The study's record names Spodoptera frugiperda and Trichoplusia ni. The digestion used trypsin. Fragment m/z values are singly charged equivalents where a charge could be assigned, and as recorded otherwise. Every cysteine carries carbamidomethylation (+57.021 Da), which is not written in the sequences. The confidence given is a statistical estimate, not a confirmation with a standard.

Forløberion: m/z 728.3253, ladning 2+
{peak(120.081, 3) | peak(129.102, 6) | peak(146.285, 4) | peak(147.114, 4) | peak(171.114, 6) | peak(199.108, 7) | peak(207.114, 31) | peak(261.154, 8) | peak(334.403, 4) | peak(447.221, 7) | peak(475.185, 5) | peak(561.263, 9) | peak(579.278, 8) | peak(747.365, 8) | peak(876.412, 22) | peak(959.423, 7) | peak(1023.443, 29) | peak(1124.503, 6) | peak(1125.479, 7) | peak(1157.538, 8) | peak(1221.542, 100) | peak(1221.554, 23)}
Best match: SFPTM[Oxidation]ESVNGENK, probability 99%
Modified residues: oxidation on M5 | Calculated monoisotopic mass: 1454.6348 Da | Error: +0.9 ppm | Explained intensity: 81% | Species: Trichoplusia ni
Peak labels: 1221.542 = y11, 207.114 = a2, 1023.443 = y9, 876.412 = y8, 561.263 = y5, 261.154 = y2, 747.365 = y7, 199.108 = int PT, 447.221 = y4, 171.114 = int PT-CO, 1124.503 = y10, 129.102 = y1-H2O, 475.185 = int PTM[Oxidation]E, 147.114 = y1, 120.081 = imm(F)